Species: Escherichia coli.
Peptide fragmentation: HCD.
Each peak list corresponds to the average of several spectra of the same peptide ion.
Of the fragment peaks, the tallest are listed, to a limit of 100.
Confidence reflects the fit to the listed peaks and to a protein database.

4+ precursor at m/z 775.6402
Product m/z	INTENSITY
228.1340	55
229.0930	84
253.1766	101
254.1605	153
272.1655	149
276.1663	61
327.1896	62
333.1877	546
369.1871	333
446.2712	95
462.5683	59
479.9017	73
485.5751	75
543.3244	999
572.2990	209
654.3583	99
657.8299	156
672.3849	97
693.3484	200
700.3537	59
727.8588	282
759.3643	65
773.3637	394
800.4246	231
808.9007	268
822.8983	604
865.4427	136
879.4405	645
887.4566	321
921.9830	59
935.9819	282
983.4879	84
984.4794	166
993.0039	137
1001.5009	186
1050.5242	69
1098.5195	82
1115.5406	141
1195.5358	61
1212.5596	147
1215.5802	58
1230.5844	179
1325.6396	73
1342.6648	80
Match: RPDGSVIRFDGNAC(+57.02)VLLNNNSEQPIGTR (very strong)
Modified residues: carbamidomethylation on C14; Calculated mass: 3098.5316 Da; Explained intensity: 82%; Cleavages seen: 17 of 27; Protein: Large ribosomal subunit protein uL14 (rplN, P0ADY3); Protein positions: 71-98; Taxon: Escherichia coli; Order taken from the database: R1-P2, G4-D10, G11-N12, E22-Q23, T27-R28
Annotation: y(2)+ (276.1663), y(3)+ (333.1877), y(4)+ (446.2712), y(5)+ (543.3244), y(5)++ (272.1655), y(7)+ (800.4246), y(8)+ (887.4566), y(9)+ (1001.5009), y(10)+ (1115.5406), y(12)+ (1342.6648), b(2)+ (254.1605), b(3)+ (369.1871), b(10)++ (572.2990), b(12)++ (657.8299), b(13)++ (693.3484), b(13)+++ (462.5683), b(14)++ (773.3637), b(15)++ (822.8983), b(16)++ (879.4405), b(17)++ (935.9819), b(18)++ (993.0039), b(19)+++ (700.3537), y(6)-NH3+ (654.3583), y(6)-H2O++ (327.1896), y(9)-H2O+ (983.4879), y(9)-NH3+ (984.4794), y(10)-NH3+ (1098.5195), y(11)-NH3+ (1212.5596), y(12)-NH3+ (1325.6396), internal LN (228.1340), internal NN (229.0930)